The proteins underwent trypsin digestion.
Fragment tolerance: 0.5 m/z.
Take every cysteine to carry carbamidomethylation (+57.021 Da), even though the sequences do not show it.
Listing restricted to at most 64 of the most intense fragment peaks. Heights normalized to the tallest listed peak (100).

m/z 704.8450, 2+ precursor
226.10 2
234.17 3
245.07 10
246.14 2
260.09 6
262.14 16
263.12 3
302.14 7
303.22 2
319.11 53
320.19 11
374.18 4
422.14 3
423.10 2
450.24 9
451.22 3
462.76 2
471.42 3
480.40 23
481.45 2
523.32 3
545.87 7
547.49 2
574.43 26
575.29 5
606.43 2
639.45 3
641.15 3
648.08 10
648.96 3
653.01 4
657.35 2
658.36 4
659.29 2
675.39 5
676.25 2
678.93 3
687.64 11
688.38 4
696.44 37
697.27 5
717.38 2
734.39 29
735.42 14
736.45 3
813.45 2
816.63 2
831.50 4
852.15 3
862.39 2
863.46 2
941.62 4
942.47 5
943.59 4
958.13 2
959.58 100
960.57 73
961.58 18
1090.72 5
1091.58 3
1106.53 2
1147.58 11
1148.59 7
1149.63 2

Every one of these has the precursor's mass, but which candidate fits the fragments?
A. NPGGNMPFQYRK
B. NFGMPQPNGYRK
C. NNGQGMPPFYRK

NFGMPQPNGYRK, candidate B. b and y ions matched in the spectrum: 4 for A, 18 for B and 5 for C.

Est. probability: 0.99
Ions assigned:
959.58,y8
960.57,y8 M+1
319.11,b3
734.39,y6
574.43,y10^2+
480.40,y8^2+
262.14,b2
735.42,y6 M+1
1147.58,y10
245.07,b2-NH3
648.08,y11^2+
450.24,b4
302.14,b3-NH3
545.87,y9^2+
1148.59,y10 M+1
1090.72,y9
942.47,y8-NH3
675.39,b6
658.36,b6-NH3
422.14,a4
451.22,b4 M+1
234.17,a2
1091.58,y9 M+1
523.32,y4
303.22,y2
657.35,b6-H2O
676.25,b6 M+1
659.29,b6-NH3 M+1
1106.53,b10